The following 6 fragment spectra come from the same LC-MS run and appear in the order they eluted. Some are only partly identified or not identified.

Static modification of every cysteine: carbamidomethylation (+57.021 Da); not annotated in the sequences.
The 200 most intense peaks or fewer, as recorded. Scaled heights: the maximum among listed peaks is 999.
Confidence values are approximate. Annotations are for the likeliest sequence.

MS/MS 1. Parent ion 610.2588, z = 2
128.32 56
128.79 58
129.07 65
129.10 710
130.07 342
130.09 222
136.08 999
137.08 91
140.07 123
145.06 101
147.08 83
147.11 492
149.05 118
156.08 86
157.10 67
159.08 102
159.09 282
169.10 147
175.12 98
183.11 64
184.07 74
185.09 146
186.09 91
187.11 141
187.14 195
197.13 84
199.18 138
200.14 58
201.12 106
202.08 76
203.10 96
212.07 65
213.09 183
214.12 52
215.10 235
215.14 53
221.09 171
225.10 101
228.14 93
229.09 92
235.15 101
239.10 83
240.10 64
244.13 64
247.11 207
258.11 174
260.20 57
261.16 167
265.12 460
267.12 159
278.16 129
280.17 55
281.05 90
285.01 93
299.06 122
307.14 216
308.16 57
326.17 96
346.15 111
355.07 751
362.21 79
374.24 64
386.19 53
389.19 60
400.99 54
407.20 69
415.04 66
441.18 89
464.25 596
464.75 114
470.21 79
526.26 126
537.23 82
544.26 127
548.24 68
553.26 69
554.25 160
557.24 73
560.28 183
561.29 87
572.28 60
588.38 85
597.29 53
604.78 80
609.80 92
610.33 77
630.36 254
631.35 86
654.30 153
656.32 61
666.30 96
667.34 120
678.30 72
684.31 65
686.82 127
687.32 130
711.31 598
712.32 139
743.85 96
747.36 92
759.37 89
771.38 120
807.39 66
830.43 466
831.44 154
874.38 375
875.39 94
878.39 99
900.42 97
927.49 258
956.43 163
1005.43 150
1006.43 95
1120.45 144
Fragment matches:
- 129.10: y1-H2O
- 130.09: y1-NH3
- 136.08: imm(Y)
- 137.08: imm(Y) isotope
- 147.11: y1
- 187.11: a2
- 215.10: b2
- 307.14: y2
- 346.15: b3
- 470.21: y3
- 557.24: y4
- 654.30: y5
- 711.31: y6
- 712.32: y6 isotope
- 874.38: y7
- 875.39: y7 isotope
- 1005.43: y8
- 1006.43: y8 isotope
- 1120.45: y9
Top hit: VDMYGPSYCK, probability 0.99
Modified residues: only the fixed ones
Formula: C53H78N12O17S2
Bond coverage: 9 of 9

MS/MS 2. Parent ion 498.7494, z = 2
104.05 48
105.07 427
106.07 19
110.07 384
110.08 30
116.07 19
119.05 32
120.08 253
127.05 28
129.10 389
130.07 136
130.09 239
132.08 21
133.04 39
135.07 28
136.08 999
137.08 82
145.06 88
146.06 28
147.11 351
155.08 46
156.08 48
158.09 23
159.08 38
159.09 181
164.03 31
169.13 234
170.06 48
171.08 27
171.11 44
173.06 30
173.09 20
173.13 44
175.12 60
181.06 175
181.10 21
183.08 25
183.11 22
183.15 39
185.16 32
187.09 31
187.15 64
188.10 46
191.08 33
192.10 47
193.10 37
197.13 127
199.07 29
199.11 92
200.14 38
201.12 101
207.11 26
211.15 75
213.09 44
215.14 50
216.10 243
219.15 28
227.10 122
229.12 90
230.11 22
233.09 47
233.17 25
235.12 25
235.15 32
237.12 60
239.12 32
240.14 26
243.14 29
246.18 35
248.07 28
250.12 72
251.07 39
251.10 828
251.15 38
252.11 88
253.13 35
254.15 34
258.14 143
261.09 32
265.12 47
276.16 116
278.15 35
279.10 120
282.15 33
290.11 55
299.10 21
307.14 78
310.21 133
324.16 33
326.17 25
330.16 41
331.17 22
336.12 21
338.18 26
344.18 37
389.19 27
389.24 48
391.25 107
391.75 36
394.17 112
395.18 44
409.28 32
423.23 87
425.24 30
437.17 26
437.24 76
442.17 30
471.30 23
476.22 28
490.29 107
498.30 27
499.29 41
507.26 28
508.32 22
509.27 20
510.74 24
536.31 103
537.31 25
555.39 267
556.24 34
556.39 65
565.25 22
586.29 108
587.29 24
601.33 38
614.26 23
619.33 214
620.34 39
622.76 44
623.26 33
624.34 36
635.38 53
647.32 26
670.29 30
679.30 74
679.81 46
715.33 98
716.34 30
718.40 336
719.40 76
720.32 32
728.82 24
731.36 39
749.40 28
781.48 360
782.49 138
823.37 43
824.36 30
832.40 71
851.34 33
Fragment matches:
- 129.10: y1-H2O
- 130.09: y1-NH3
- 136.08: imm(Y)
- 137.08: imm(Y) isotope
- 147.11: y1
- 251.10: a2
- 252.11: a2 isotope
- 258.14: y2-H2O
- 261.09: b2-H2O
- 276.16: y2
- 279.10: b2
- 326.17: int. ETL-H2O
- 330.16: int. VET
- 344.18: int. ETL
- 389.24: y3
- 601.33: y5-H2O
- 619.33: y5
- 620.34: y5 isotope
- 718.40: y6
- 719.40: y6 isotope
Top hit: DYVETLEK, probability 0.99
Modified residues: none
Formula: C44H69N9O17
Bond coverage: 5 of 7

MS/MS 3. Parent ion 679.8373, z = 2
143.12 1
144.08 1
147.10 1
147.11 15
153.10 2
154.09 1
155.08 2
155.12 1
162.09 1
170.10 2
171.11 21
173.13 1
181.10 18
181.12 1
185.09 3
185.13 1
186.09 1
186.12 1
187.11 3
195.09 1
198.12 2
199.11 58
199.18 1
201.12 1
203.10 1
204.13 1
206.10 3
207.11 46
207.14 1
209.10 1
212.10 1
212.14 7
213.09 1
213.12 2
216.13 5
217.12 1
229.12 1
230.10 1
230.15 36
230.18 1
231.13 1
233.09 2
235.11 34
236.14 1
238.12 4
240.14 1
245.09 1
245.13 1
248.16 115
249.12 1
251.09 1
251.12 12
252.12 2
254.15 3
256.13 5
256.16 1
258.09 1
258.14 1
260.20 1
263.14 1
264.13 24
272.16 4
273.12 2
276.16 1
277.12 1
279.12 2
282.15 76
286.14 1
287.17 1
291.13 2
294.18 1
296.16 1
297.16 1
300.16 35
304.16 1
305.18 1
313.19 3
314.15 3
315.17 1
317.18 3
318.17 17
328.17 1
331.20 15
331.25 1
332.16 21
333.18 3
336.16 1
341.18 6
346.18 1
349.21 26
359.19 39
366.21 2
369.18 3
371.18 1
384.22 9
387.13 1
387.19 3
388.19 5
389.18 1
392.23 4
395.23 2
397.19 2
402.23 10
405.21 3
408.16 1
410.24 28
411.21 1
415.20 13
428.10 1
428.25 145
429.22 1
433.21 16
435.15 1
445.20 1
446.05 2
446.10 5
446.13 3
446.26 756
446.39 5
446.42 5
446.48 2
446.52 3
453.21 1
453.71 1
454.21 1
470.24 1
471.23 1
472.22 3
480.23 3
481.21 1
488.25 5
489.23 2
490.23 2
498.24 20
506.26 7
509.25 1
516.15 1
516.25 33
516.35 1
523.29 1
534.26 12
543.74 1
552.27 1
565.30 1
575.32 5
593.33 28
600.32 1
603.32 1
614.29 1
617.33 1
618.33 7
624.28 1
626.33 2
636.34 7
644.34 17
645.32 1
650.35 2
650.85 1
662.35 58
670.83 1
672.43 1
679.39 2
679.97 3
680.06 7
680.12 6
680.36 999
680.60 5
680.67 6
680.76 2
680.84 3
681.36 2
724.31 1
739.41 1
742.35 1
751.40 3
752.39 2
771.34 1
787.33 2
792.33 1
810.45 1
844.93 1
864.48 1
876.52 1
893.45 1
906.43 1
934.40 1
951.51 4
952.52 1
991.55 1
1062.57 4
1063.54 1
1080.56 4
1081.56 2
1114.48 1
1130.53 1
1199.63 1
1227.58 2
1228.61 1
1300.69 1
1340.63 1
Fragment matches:
- 147.11: y1
- 251.12: a2
- 252.12: a2 isotope
- 279.12: b2
- 294.18: y2
- 395.23: y3
- 408.16: b3
- 506.26: y4-NH3
- 523.29: y4
- 670.83: precursor-H2O++
- 751.40: y6
- 864.48: y7
- 951.51: y8
- 952.52: y8 isotope
- 1063.54: y9-NH3
- 1080.56: y9
- 1081.56: y9 isotope
Top hit: MFESIDIQTFK, probability 0.60
Further peaks fit a co-eluting peptide: YDSVHGQFPCEVTHADGFLLIGEK, 4+, precursor 680.58. Ions: y2 276.16, y3 333.18, y4 446.26, y6 672.43, y8 876.52, y9 991.55, y12 1300.69

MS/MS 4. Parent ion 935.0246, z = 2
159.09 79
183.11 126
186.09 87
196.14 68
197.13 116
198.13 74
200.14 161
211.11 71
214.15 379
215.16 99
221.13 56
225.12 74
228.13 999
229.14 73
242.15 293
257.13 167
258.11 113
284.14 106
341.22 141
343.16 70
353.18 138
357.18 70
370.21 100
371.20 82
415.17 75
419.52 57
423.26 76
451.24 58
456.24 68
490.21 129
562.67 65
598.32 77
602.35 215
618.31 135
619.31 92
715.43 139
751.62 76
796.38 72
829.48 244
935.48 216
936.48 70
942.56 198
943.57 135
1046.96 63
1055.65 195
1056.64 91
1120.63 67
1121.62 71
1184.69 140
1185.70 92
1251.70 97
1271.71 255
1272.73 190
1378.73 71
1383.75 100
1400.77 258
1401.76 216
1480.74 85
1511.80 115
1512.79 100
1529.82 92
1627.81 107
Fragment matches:
- 200.14: a2
- 211.11: b2-NH3
- 214.15: int. IQ-CO
- 215.16: int. IQ-CO isotope
- 228.13: b2
- 229.14: b2 isotope
- 242.15: int. IQ
- 258.11: int. QE
- 341.22: b3
- 598.32: b5
- 602.35: y5
- 715.43: y6
- 796.38: b7-H2O
- 829.48: y7
- 942.56: y8
- 943.57: y8 isotope
- 1055.65: y9
- 1184.69: y10
- 1271.71: y11
- 1383.75: y12-NH3
- 1400.77: y12
- 1401.76: y12 isotope
- 1511.80: y13-NH3
Top hit: INIQESELLNINDIIK, probability 0.99
Modified residues: none
Formula: C82H141N21O28
Bond coverage: 10 of 15

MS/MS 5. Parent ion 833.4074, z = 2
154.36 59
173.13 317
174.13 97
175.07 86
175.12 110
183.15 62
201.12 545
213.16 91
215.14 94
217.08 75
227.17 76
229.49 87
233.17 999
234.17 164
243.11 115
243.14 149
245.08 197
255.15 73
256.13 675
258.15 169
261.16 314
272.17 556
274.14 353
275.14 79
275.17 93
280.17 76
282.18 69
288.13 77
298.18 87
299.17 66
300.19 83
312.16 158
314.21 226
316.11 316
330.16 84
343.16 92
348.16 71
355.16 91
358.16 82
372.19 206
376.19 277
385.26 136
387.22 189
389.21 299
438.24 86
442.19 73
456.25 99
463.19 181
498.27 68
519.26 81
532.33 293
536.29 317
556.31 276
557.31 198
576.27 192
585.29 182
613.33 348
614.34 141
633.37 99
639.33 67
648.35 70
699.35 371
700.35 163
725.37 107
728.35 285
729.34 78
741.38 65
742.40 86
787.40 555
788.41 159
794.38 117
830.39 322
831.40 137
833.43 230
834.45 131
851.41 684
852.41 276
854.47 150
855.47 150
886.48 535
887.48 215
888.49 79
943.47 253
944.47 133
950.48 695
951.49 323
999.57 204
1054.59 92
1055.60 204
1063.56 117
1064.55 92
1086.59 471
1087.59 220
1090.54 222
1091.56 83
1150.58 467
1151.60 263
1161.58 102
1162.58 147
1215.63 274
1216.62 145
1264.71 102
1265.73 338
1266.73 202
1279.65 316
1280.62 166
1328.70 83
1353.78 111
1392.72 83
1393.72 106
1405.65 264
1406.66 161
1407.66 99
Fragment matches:
- 233.17: a2
- 234.17: a2 isotope
- 258.15: y2-NH3
- 261.16: b2
- 275.17: y2
- 316.11: int. DEA
- 348.16: int. EAF
- 358.16: int. IDE
- 372.19: y3-NH3
- 376.19: b3
- 389.21: y3
- 463.19: int. DEAF
- 519.26: y4-NH3
- 536.29: y4
- 576.27: b5
- 699.35: y5
- 700.35: y5 isotope
- 830.39: y6
- 943.47: y7
- 944.47: y7 isotope
- 1090.54: y8
- 1161.58: y9
- 1405.65: y11
- 1406.66: y11 isotope
- 1407.66: y11 2nd isotope
Top hit: FIDEAFLMYFNQK, probability 0.99
Modified residues: none
Formula: C80H112N16O21S
Bond coverage: 10 of 12
Further peaks fit a co-eluting peptide: SSVLESIVGM[Oxidation]DFLPR, 2+, precursor 833.43. Ions: b2 175.07, y1 175.12, y2 272.17, b3 274.14, y3 385.26, b4 387.22, y4 532.33, y6 794.38, y7 851.41, y8 950.48, y9 1063.56, y11 1279.65, y12 1392.72

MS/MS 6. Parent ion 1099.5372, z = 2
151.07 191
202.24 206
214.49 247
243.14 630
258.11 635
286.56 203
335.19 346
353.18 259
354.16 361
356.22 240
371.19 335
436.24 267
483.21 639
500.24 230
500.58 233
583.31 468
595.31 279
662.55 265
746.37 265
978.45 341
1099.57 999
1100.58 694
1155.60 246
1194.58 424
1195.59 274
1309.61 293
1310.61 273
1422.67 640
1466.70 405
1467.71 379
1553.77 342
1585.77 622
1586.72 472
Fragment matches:
- 243.14: int. EL
- 258.11: b2
- 335.19: y3
- 353.18: b3-H2O
- 354.16: b3-NH3
- 356.22: int. LEI
- 371.19: b3
- 436.24: y4
- 483.21: b4-NH3
- 500.24: b4
- 583.31: y5
- 595.31: b5-H2O
- 746.37: y6
- 1194.58: y10
- 1195.59: y10 isotope
- 1309.61: y11
- 1310.61: y11 isotope
- 1422.67: y12
- 1585.77: y13
Top hit: QELEIYLDGVEYYFTTSK, probability 0.99
Modified residues: none
Formula: C102H148N20O34
Bond coverage: 11 of 17

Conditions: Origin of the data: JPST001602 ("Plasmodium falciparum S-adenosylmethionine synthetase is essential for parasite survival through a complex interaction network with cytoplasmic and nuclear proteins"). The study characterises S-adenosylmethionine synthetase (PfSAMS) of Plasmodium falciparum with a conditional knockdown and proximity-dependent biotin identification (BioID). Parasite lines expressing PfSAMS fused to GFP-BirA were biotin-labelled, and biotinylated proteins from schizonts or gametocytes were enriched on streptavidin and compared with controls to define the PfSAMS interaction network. Sample conditions: organism: Plasmodium falciparum; strain: NF54; extract: streptavidin pull-down of biotinylated proteins; method: nanoLC-MS/MS Orbitrap Exploris 480 DDA positive mode. Protein cleavage by trypsin. Fragmentation method: HCD.